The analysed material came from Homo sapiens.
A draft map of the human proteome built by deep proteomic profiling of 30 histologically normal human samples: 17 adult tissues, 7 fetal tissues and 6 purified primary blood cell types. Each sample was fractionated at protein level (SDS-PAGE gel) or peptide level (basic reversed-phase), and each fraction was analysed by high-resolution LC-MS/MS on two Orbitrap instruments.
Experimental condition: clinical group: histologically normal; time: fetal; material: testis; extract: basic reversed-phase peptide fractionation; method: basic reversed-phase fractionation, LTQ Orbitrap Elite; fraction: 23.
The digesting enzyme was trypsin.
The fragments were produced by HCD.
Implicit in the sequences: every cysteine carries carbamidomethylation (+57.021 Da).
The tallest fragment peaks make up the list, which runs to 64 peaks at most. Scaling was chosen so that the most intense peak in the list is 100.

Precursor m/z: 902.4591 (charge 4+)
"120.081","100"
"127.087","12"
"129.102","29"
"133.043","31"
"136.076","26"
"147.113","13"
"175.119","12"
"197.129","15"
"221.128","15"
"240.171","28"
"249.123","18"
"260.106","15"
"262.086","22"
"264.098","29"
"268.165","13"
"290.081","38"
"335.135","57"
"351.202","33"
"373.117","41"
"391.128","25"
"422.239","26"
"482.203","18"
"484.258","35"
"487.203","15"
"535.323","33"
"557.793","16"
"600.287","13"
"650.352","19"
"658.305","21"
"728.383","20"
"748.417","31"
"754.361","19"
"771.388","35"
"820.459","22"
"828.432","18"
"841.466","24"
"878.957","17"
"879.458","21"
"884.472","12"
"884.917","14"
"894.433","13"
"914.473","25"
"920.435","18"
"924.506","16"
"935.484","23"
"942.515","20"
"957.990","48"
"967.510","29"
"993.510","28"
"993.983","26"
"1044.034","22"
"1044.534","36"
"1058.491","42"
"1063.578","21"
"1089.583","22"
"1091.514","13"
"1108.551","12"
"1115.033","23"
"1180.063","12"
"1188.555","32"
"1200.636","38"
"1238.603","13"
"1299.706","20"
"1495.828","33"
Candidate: [Carbamyl]-KIEDELITFVCETASATCPVVHKDGIDLAGFK - firm, 98%
Monoisotopic mass: 3605.7746 Da | Order taken from the database: K1-E5, T8-C11, P19-V20, G25-I26, G30-F31
Peak assignments:
"120.081","100" [immonium F]
"127.087","12" [unassigned]
"129.102","29" [y1-H2O]
"133.043","31" [immonium C(cam)]
"136.076","26" [unassigned]
"147.113","13" [y1]
"175.119","12" [unassigned]
"197.129","15" [internal PV]
"221.128","15" [internal TF-CO]
"240.171","28" [unassigned]
"249.123","18" [internal TF]
"260.106","15" [internal VC]
"262.086","22" [internal TC]
"264.098","29" [unassigned]
"268.165","13" [y5^2]
"290.081","38" [internal CE]
"335.135","57" [unassigned]
"351.202","33" [y3]
"373.117","41" [internal CET-H2O]
"391.128","25" [internal CET]
"422.239","26" [y4]
"482.203","18" [unassigned]
"484.258","35" [b8-H2O^2]
"487.203","15" [internal IEDE]
"535.323","33" [y5]
"557.793","16" [b9-H2O^2]
"600.287","13" [unassigned]
"650.352","19" [y6]
"658.305","21" [b5]
"728.383","20" [unassigned]
"748.417","31" [y14^2]
"754.361","19" [b6-NH3]
"771.388","35" [b6]
"820.459","22" [y8]
"828.432","18" [y15^2]
"841.466","24" [unassigned]
"878.957","17" [y16^2]
"879.458","21" [y16^2+i]
"884.472","12" [b7]
"884.917","14" [unassigned]
"894.433","13" [unassigned]
"914.473","25" [y17^2]
"920.435","18" [unassigned]
"924.506","16" [unassigned]
"935.484","23" [y9]
"942.515","20" [unassigned]
"957.990","48" [y18^2]
"967.510","29" [b8-H2O]
"993.510","28" [y19^2]
"993.983","26" [unassigned]
"1044.034","22" [y20^2]
"1044.534","36" [y20^2+i]
"1058.491","42" [unassigned]
"1063.578","21" [y10]
"1089.583","22" [unassigned]
"1091.514","13" [unassigned]
"1108.551","12" [y21^2]
"1115.033","23" [unassigned]
"1180.063","12" [y22-NH3^2]
"1188.555","32" [unassigned]
"1200.636","38" [y11]
"1238.603","13" [unassigned]
"1299.706","20" [y12]
"1495.828","33" [y14]